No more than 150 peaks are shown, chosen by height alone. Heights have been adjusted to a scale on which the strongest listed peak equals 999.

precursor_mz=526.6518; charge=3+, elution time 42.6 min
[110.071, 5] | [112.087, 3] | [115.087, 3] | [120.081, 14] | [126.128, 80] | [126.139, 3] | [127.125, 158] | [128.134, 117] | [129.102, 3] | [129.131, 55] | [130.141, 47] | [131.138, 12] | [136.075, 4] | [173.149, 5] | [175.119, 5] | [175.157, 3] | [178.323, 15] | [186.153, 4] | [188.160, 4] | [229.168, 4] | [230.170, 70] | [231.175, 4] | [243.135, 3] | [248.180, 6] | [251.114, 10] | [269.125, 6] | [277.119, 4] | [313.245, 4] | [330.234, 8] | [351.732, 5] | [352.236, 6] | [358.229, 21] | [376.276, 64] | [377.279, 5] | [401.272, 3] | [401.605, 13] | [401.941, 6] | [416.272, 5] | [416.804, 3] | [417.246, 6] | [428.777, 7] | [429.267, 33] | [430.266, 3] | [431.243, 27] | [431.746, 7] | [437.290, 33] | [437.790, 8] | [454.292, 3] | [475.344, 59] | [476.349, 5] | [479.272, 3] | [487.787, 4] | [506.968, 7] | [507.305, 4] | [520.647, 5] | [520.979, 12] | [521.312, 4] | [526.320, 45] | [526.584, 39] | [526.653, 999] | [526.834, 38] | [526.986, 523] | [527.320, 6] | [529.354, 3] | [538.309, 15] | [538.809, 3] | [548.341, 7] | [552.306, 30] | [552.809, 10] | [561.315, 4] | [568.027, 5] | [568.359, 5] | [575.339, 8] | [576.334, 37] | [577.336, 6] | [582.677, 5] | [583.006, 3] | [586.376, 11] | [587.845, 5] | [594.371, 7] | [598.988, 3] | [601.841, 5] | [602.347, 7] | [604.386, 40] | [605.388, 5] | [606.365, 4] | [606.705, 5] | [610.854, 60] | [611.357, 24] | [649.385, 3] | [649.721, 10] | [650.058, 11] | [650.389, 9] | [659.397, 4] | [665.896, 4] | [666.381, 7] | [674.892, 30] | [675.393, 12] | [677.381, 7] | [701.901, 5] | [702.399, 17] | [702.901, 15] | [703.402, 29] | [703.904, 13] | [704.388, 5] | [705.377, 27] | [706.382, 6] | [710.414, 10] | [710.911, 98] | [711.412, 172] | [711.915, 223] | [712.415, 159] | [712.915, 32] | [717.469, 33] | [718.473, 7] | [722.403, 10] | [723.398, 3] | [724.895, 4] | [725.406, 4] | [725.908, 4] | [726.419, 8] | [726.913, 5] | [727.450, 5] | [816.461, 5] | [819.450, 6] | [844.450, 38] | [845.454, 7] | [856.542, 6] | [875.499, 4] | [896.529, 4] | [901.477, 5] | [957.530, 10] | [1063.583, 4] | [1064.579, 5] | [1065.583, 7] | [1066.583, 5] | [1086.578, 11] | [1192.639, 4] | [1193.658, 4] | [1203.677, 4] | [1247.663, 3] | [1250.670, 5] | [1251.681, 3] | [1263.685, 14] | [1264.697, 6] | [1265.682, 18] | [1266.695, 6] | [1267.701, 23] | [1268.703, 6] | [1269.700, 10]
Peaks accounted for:
112.09: R-NH3 immonium
120.08: F immonium
126.13: reporter
127.13: reporter
128.13: reporter
129.13: reporter
130.14: reporter
131.14: reporter
230.17: whole tag
231.18: whole tag isotope
330.23: a1
358.23: b1
376.28: y1
377.28: y1 isotope
401.27: a2
428.78: y5-NH3++
429.27: b2
430.27: b2 isotope
431.24: b5++
431.75: b5++ isotope
437.29: y5++
437.79: y5++ isotope
475.34: y2
476.35: y2 isotope
479.27: b6-NH3++
487.79: b6++
520.65: p-H2O+++
520.98: p-NH3+++
521.31: p-NH3+++ isotope
526.65: p+++
526.99: p+++ isotope
527.32: p+++ 2nd isotope
548.34: a3
552.31: b7++
552.81: b7++ isotope
576.33: b3
577.34: b3 isotope
586.38: y3-H2O
601.84: b8++
602.35: y8-NH3++
604.39: y3
605.39: y3 isotope
677.38: a4
705.38: b4
706.38: b4 isotope
717.47: y4
718.47: y4 isotope
844.45: b5-NH3
845.45: b5-NH3 isotope
856.54: y5-NH3
957.53: b6-NH3
1086.58: b7-NH3
Proposed peptide: (+229.16)-QAFERLEVK(+229.16) (prob. 99%)
PTMs: a TMT 6/10/11-plex tag on the N-terminus and a TMT 6/10/11-plex tag on K9; Molecular formula: C66[13C]8H122N16[15N]2O19; Calculated mass: 1576.9343 Da; Precursor error: -0.4 ppm; Intensity explained: 65%; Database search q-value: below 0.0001; Species: Homo sapiens; Order not fixed by the main ion series: none

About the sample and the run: The sample analysed here came from Homo sapiens. Experimental condition: material: cultured cells. Enzymatic digestion was performed using trypsin. Spectra from Orbitrap Fusion Lumos, fragmentation method HCD.